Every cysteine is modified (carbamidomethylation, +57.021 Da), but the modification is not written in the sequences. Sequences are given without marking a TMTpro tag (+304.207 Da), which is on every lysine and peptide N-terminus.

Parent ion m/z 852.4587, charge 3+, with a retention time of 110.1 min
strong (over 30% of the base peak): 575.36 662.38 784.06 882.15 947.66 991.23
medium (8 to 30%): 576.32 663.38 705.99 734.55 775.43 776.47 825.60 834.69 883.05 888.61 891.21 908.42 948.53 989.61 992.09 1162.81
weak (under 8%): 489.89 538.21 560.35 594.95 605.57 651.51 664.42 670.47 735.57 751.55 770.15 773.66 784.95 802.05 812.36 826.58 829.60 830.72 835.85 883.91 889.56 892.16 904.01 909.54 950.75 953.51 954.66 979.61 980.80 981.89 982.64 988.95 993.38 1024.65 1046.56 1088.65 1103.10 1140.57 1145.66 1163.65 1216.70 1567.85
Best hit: SFAQAVACAEAGVTLISPFVGR
Estimated probability: 0.99
Mods: only the fixed ones | Theoretical neutral mass: 2554.3538 Da | Share of listed intensity explained: 79% | Backbone bonds with an ion: 11 of 21 | Protein's organism: Homo sapiens | Measured neutral mass: 2554.354 Da | Specificity: one end was not made by the enzyme
What each peak is:
575.36 → y5
576.32 → y5 13C
662.38 → y6
663.38 → y6 13C
705.99 → b11(2+)
734.55 → b12(2+)
775.43 → y7
776.47 → y7 13C
784.06 → b13(2+)
825.60 → b14-H2O(2+)
834.69 → b14(2+)
882.15 → b15-H2O(2+)
888.61 → y8
889.56 → y8 13C
891.21 → b15(2+)
908.42 → b6
947.66 → b16(2+)
979.61 → b7
980.80 → b7 13C
989.61 → y9
991.23 → b17(2+)
1088.65 → y10
1145.66 → y11
1162.81 → b20(2+)
1216.70 → y12

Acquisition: The sample under study is from Homo sapiens. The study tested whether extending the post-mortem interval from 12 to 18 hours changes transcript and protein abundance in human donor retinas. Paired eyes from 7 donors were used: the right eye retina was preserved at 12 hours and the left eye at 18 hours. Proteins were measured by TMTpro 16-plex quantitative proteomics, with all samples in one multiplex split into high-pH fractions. Recorded for this sample: material: retina (macular punch inferior to fovea); mixed in multiplex: post-mortem interval 12 h and 18 h, 7 donors; fraction: high pH fraction 33% acetonitrile. Enzyme: trypsin. Instrument: Orbitrap Eclipse, CID. The fragment scans are low resolution (about ±0.5 m/z).